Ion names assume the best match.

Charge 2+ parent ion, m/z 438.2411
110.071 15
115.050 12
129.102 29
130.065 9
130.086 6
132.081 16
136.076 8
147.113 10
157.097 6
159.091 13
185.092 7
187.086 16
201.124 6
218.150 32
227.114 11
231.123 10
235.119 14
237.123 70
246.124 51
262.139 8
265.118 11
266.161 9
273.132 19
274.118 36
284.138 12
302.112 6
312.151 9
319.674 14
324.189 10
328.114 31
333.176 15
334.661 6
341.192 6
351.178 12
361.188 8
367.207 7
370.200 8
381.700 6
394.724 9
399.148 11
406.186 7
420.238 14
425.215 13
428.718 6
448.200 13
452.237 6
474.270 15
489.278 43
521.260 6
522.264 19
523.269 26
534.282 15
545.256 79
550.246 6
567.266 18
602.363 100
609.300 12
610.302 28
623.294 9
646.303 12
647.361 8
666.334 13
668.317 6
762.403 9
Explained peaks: y1 +K at 147.113 | y2 +D at 262.139 | y4 +AR at 489.278 | y5 +I at 602.363 | y6^2+ +W at 394.724 | b2 +SW at 274.118 | y1-H2O at 129.102 | y1-NH3 at 130.086 | a2 at 246.124 | immonium W at 159.091
Peptide matches:
#1 SWIARDK (confidence 98%)
Molecular formula: C39H62N12O11; Theoretical neutral mass: 874.4661 Da; Protein match: Small ribosomal subunit protein uS14 (rpsN, B2UP25); Order not shown by the fragments: A4-R5
Probably co-isolated: KHWDVTPDDAK, charge 3, m/z 437.88; its peaks: y2 at 218.150 | b2 at 266.161 | y3 at 333.176 | y5 at 545.256 | b4 at 567.266 | y6 at 646.303 | b5 at 666.334

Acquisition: The sample analysed here came from Akkermansia muciniphila ATCC BAA-835. Digestion of the proteins employed trypsin. MS/MS on Orbitrap Exploris 480, fragmentation by HCD.